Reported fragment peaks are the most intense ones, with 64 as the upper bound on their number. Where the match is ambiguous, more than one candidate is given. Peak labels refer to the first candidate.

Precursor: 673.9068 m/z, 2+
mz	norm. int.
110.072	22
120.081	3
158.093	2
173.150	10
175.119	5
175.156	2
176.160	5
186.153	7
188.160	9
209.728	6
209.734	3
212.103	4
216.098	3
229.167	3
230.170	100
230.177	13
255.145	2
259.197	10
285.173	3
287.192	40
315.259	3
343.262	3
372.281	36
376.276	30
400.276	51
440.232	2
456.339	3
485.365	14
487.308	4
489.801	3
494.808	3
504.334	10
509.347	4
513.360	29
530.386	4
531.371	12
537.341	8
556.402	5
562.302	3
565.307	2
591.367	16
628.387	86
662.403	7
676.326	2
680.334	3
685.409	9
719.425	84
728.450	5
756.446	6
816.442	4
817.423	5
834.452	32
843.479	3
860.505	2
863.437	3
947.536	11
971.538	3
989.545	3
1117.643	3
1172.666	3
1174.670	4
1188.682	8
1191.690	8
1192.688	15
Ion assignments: internal-SQ at 216.098, tag ion at 230.170, a1 at 259.197, b1 at 287.192, a2 at 372.281, y1 at 376.276, b2 at 400.276, a3 at 485.365, y2-NH3 at 487.308, y2 at 504.334, b3 at 513.360, y3 at 591.367, b4 at 628.387, y4 at 662.403, b5 at 685.409, y5 at 719.425, a6 at 728.450, b6 at 756.446, y6-H2O at 816.442, y6-NH3 at 817.423, y6 at 834.452, b7 at 843.479, y7 at 947.536, b8 at 971.538
Peptide call: [TMT6plex]-GLLN[Deamidated]GASQK[TMT6plex]
Assignment confidence: firm, 99%
PTMs: a TMT 6/10/11-plex tag on the N-terminus, deamidation on N4 and a TMT 6/10/11-plex tag on K9
Molecular formula: C53[13C]8H105N13[15N]2O18
Monoisotopic mass: 1345.7971 Da
Mass error: +1.4 ppm
Protein: Splicing factor 3B subunit 3 (SF3B3, Q15393)
Protein positions: 1080-1088
Protein's organism: Homo sapiens
Residues the ladder does not order: none

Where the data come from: This sample is of Homo sapiens origin. Experimental condition: run type: fraction series; material: cells; fraction: 7. Enzyme used for proteolysis: trypsin. Acquisition: HCD on Q Exactive HF.